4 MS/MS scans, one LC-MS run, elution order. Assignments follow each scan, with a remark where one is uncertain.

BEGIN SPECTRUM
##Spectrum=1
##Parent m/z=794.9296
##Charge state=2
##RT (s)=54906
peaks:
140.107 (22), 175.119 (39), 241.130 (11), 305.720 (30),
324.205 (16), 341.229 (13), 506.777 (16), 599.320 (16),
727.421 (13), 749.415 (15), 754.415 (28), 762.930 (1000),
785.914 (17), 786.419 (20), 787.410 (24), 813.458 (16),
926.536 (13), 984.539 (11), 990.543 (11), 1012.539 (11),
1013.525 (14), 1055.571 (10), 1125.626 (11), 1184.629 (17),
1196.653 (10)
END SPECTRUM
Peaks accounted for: [(175.119, "y1"), (324.205, "b2-NH3"), (341.229, "b2"), (506.777, "b8(2+)"), (599.320, "b4"), (762.930, "p-CH4SO(2+)"), (785.914, "p-H2O(2+)"), (786.419, "p-NH3(2+)"), (813.458, "y8-CH4SO"), (926.536, "y9-CH4SO"), (990.543, "y9"), (1012.539, "b8"), (1125.626, "b9"), (1184.629, "y11-CH4SO"), (1196.653, "b10")]
Best candidate: K[Propionyl]REELSNVLAAM[Oxidation]R (0.35); or something unlisted (0.65)
Observed mass: 1587.845 Da

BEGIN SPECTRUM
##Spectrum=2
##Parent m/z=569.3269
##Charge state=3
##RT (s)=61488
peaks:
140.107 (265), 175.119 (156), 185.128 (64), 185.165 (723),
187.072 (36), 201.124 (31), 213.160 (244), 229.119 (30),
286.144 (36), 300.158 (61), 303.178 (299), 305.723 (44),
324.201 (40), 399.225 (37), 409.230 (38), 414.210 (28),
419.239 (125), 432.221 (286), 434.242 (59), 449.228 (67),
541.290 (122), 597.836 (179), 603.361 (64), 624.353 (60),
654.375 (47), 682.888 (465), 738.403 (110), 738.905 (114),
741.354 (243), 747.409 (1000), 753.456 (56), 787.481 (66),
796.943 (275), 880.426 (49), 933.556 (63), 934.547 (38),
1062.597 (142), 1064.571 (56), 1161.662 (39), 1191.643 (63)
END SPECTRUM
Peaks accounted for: [(175.119, "y1"), (185.165, "a2"), (187.072, "internal-EG"), (201.124, "internal-VE-CO"), (213.160, "b2"), (229.119, "internal-VE"), (300.158, "internal-EGI"), (303.178, "y2"), (399.225, "b4"), (414.210, "y3-H2O"), (432.221, "y3"), (449.228, "y7(2+)"), (541.290, "y8(2+)"), (597.836, "y9(2+)"), (654.375, "y10(2+)"), (682.888, "y11(2+)"), (738.403, "y12-H2O(2+)"), (738.905, "y12-H2O(2+) M+1"), (741.354, "y6"), (747.409, "y12(2+)"), (796.943, "y13(2+)"), (880.426, "y7-NH3")]
Best candidate: IVEGILK[Propionyl]RPPDEQR (0.90)
Modified residues: propionylation on K7 | Elemental formula: C75H128N22O23 | Observed mass: 1704.959 Da

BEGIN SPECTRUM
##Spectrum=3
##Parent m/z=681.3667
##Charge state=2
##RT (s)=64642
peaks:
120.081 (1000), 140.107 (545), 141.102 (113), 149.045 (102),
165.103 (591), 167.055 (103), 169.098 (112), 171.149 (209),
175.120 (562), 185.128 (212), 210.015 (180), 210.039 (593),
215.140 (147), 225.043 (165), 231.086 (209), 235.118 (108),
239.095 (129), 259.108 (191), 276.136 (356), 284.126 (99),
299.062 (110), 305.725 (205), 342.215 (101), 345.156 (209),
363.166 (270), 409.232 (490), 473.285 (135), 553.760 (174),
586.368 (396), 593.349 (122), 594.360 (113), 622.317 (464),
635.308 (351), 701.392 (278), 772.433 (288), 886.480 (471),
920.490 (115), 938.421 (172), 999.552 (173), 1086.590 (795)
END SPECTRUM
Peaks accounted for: [(120.081, "F immonium"), (175.120, "y1"), (259.108, "b2-NH3"), (276.136, "b2"), (342.215, "y2-NH3"), (345.156, "b3-H2O"), (363.166, "b3"), (473.285, "y3"), (586.368, "y4"), (701.392, "y5"), (772.433, "y6"), (886.480, "y7"), (999.552, "y8"), (1086.590, "y9")]
Best candidate: FQSLNADINK[Propionyl]R (0.90)
Modified residues: propionylation on K10 | Elemental formula: C59H96N18O19 | Observed mass: 1360.719 Da

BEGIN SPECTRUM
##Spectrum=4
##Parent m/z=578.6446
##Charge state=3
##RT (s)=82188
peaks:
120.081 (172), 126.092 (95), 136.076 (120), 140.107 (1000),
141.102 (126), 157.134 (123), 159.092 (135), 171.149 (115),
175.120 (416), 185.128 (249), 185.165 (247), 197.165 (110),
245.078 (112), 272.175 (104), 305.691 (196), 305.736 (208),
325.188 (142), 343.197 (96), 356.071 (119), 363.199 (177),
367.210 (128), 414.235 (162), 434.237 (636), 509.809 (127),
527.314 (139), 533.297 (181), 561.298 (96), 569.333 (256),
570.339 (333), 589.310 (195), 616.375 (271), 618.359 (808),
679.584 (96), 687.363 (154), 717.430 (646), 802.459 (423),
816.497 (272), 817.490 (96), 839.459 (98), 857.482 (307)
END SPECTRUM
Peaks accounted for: [(175.120, "y1"), (325.188, "b3-H2O"), (343.197, "b3"), (363.199, "y3"), (414.235, "b4"), (434.237, "y4"), (527.314, "b5"), (618.359, "y5"), (687.363, "y12-H2O(2+)"), (717.430, "y6"), (816.497, "y7")]
Best candidate: GTK[Propionyl]ALM[Oxidation]DEVVK[Propionyl]ATSR (0.90)
Modified residues: propionylation on K3, oxidation on M6 and propionylation on K11 | Elemental formula: C73H128N20O26S | Observed mass: 1732.912 Da

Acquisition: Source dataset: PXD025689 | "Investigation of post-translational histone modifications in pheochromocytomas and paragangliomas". Sample origin: Homo sapiens. Sample conditions: extract: histone enrichment, propionylation and phenyl isocyanate derivatisation. Peptides were generated by digestion with trypsin. The mass spectrometer was Q Exactive HF.